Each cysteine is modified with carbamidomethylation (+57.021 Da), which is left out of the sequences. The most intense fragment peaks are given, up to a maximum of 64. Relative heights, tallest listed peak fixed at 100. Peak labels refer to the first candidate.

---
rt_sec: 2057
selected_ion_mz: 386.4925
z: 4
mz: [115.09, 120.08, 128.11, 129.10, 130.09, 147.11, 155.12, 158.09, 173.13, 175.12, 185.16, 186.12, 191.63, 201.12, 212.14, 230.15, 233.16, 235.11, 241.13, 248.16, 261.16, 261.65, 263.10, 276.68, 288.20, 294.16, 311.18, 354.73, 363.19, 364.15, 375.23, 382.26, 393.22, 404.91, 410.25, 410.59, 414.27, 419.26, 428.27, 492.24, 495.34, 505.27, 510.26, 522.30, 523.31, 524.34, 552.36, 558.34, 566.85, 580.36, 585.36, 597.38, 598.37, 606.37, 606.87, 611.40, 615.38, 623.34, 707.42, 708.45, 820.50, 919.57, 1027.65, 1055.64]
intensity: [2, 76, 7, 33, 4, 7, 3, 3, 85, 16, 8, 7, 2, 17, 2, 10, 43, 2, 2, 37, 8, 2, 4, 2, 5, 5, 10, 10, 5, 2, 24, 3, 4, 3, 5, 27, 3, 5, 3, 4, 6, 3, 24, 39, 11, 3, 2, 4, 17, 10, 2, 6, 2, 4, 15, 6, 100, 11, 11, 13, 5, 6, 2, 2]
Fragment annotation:
175.12: y1 +R
288.20: y2 +I
375.23: y3 +S
522.30: y4 +F
261.65: y4^2
707.42: y6 +GK
820.50: y7 +I
919.57: y8 +V
566.85: y10^2 +GR
615.38: y11^2 +P
410.59: y11^3
201.12: b2 +TV
419.26: b12^3
158.09: y1-NH3
558.34: y10-NH3^2
606.87: y11-NH3^2
606.37: b6-H2O
173.13: a2
186.12: internal GK
235.11: internal FS
311.18: internal PGR
410.25: internal PGRV
580.36: internal PGRVIG
120.08: imm F
Candidate: TVIPGRVIGKFSIR (prob. 99%)
Mass error: +0.2 ppm; Bond coverage: 10 of 13; Source protein: Beta-Ala-His dipeptidase (CNDP1, Q96KN2); Organism: Homo sapiens; Precursor neutral mass: 1541.941 Da

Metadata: The sample was sourced from Homo sapiens. The protease here was trypsin. Peptide fragmentation: HCD.